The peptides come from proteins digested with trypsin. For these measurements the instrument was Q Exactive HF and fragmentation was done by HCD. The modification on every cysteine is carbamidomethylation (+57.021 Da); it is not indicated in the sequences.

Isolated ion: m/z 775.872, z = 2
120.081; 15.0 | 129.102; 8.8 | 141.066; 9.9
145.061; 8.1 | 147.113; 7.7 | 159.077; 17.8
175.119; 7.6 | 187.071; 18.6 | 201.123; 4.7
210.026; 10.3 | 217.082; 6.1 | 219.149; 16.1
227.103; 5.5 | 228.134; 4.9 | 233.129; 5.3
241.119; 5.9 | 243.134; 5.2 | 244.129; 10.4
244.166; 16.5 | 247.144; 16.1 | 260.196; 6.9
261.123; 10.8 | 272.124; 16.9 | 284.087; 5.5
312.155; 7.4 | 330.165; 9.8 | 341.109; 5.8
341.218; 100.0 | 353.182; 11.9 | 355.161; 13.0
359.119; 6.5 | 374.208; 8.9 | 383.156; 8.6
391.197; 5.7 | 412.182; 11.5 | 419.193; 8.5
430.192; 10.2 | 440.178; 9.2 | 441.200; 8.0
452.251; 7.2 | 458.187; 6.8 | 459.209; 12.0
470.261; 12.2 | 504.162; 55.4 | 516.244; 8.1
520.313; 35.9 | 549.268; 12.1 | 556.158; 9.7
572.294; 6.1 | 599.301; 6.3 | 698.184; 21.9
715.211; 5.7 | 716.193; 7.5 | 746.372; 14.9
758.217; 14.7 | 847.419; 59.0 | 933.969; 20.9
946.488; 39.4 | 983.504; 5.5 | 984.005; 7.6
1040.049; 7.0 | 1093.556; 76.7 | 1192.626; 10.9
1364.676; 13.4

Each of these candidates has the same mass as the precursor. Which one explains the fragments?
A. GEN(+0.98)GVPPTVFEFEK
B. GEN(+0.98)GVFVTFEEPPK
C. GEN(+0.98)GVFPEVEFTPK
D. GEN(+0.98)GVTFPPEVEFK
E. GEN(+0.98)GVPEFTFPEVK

B, namely GEN(+0.98)GVFVTFEEPPK.

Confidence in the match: firm
What each peak is:
mz,ion
120.08,immonium F
129.10,y1-H2O
147.11,y1
159.08,a2
187.07,b2
201.12,int VT
219.15,int VF-CO
227.10,int EP
244.17,y2
247.14,int VF
272.12,int N(+0.98)GV
284.09,b3-H2O
341.11,b4-H2O
341.22,y3
359.12,b4
419.19,int N(+0.98)GVF
430.19,a5
440.18,b5-H2O
452.25,y4-H2O
458.19,b5
470.26,y4
599.30,y5
746.37,y6
847.42,y7
946.49,y8
1093.56,y9
1192.63,y10
1364.68,y12